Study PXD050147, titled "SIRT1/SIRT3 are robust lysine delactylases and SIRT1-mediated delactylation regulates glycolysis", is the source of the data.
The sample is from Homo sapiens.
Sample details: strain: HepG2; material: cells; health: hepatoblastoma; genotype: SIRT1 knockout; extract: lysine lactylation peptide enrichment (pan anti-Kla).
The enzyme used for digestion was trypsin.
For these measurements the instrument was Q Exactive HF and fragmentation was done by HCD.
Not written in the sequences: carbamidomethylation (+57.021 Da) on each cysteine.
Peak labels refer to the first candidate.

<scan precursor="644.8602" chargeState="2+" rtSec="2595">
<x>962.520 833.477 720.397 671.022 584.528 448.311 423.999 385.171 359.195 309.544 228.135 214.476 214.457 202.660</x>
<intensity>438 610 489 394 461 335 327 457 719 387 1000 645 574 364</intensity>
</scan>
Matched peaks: {"b2": 228.14, "int. TK(lac)G": 359.20, "y7": 833.48, "y6": 720.40, "y8": 962.52}
Proposed sequence: INVELSTK(lac)GQK, 0.30 or INVELSTKGQK(lac), 0.10
Localization is not certain.